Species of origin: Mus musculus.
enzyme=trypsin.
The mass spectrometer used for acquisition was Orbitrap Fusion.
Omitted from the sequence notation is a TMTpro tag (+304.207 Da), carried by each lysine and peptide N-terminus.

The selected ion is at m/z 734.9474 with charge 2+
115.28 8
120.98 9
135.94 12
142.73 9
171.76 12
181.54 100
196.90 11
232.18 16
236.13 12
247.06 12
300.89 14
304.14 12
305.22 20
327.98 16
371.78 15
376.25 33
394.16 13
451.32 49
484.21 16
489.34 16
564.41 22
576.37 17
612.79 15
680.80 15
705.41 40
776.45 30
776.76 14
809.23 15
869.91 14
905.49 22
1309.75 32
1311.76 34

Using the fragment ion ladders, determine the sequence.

Precursor (2+) at m/z 734.9474: neutral mass 1467.880 Da.

From a start of one proton (1.007), the b ions read from the N-terminal end:
b1 376.25: +375.24 = A with the terminal +304.21
b2 489.34: +113.09 = L/I
b3 576.37: +87.03 = S
b4 705.41: +129.04 = E
b5 776.45: +71.04 = A
b6 905.49: +129.04 = E
Last b ion to whole peptide (MH+, less water): 545.39 = a gap that may be K(+304.21) + L/I (this step gives no order)

These steps get as far as ALSEAE<545.39>, leaving the gaps open. L stands for leucine or isoleucine, which have the same mass.

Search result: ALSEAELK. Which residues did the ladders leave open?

545.39: LK[+304.2071], 545.386 by calculation
Calculated mass 1467.879 Da; observed 1467.880 Da.

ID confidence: 0.99
Peak labels: 451.32 is y1 | 705.41 is b4 | 376.25 is b1 | 776.45 is b5 | 905.49 is b6 | 564.41 is y2 | 305.22 is whole tag | 576.37 is b3 | 489.34 is b2